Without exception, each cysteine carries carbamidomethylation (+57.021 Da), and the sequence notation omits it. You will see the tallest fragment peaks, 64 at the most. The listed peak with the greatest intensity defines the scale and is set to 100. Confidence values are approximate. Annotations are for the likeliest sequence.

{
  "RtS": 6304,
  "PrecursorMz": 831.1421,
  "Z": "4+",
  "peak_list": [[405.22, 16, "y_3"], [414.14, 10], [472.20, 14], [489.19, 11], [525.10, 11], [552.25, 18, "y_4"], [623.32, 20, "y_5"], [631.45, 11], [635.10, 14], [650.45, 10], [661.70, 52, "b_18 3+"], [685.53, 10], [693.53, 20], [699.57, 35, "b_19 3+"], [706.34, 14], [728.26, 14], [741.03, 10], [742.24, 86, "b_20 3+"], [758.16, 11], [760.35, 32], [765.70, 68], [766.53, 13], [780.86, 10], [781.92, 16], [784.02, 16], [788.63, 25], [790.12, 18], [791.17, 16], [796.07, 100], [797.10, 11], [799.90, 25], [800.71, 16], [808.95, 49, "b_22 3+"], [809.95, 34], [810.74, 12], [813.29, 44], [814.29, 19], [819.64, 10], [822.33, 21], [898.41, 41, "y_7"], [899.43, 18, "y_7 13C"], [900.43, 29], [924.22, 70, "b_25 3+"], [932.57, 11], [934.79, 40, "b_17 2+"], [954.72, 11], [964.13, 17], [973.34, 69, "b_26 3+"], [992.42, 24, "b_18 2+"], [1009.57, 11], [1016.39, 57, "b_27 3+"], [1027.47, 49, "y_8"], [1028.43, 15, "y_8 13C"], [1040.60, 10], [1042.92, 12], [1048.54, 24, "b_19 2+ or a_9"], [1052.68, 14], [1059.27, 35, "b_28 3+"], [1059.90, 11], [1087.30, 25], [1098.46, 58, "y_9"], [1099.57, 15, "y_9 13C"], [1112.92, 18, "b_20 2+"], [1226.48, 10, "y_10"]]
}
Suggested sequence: HIDIRPENTHILDGNAADLQAECDAFEEK
Reliability: highly likely, 90%
Alternatives: nothing close
Mods: only the fixed ones
Precursor error: +0.8 ppm
Bonds covered: 11 of 28
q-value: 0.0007
From protein: Glucosamine-6-phosphate isomerase (GNPDA1, A0A8C0M750)
Position in protein: 116-144
Species: Canis lupus
Precursor neutral mass: 3320.539 Da
Stretches of unproven order: H1-A17, C23-D24

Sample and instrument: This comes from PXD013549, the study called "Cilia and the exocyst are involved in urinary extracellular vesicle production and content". The sample material stems from Canis lupus familiaris. The sample: strain: MDCK; material: extracellular vesicles from conditioned medium; medium: MEM with 5% exosome-depleted FBS; extract: ultracentrifugation pellet, tryptic digest. Proteolytic enzyme: trypsin. Recorded on LTQ Orbitrap Elite. Expect fragment mass errors of up to 0.5 m/z.